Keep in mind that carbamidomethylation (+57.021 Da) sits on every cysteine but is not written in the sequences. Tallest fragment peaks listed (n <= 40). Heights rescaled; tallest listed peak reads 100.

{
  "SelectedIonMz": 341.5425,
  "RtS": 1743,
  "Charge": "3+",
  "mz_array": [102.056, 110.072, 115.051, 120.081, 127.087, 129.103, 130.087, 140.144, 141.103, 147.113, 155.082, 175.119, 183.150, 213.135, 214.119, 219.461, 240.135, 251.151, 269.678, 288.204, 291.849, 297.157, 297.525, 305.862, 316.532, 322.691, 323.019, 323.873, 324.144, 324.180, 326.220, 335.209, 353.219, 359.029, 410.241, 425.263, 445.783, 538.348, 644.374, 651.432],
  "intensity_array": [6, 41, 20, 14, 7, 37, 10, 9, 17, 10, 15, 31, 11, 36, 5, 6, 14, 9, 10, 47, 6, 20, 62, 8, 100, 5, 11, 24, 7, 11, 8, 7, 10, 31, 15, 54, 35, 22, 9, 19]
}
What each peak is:
mz,ion
175.119,y1 +R
288.204,y2 +L
425.263,y3 +H
213.135,y3++
538.348,y4 +L
269.678,y4++
651.432,y5 +L
326.220,y5++
102.056,a1
110.072,Imm-H
Rank 1: EK[+114.0429]LLHLR
Estimated confidence: near certain, 99%
Could also be: nothing close
PTMs: a diglycine remnant of ubiquitin on K2
Elemental formula: C45H79N15O12
Mass error: +2.4 ppm
Matched intensity: 33%
Bonds covered: 5 of 6
Protein: Small subunit processome component 20 homolog (UTP20, O75691)
Residues: 694-700
Measured neutral mass: 1021.606 Da
Stretches of unproven order: E1-K2

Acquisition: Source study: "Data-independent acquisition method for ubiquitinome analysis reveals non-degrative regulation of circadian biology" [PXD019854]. Taxonomy: Homo sapiens. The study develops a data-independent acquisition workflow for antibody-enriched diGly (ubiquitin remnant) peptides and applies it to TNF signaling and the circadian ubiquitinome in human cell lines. Experimental condition: strain: U2OS; material: cells; treatment: MG132 (proteasome inhibitor); dose: 10 µM; time: 4 h; medium: DMEM with 10% fetal bovine serum; extract: diGly (K-ε-GG) antibody enrichment; fraction: pool P2. Cleavage enzyme: trypsin. The fragmentation method was HCD, and the measurements were made on Q Exactive.